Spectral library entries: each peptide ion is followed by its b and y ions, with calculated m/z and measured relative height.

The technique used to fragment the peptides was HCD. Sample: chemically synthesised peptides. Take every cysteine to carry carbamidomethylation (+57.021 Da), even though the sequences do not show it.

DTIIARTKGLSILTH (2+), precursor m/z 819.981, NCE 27
156.077 100 y1
217.082 4 b2
257.124 58 y2
330.166 7 b3
370.208 25 y3
443.250 4 b4
483.293 6 y4
514.287 3 b5
570.325 13 y5
655.401 4 y12^2+
670.388 5 b6
683.409 4 y6
691.922 7 b13^2+
740.430 10 y7
742.446 28 b14^2+
762.467 29 y14^2+
899.531 12 b8
1069.636 12 b10
1269.753 12 b12
1382.837 22 b13
1483.884 10 b14

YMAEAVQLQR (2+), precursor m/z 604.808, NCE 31
175.119 9 y1
295.111 25 b2
303.178 6 y2
366.148 9 b3
416.262 8 y3
495.191 2 b4
544.320 20 y4
566.228 1 b5
643.389 21 y5
665.296 1 b6
714.426 35 y6
843.468 34 y7
914.505 100 y8
1045.546 11 y9

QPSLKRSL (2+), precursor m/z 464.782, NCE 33
132.102 69 y1
219.134 100 y2
352.227 8 y6^2+
375.235 16 y3
399.235 23 b7^2+
503.330 29 y4
616.414 6 y5
703.446 46 y6
800.499 4 y7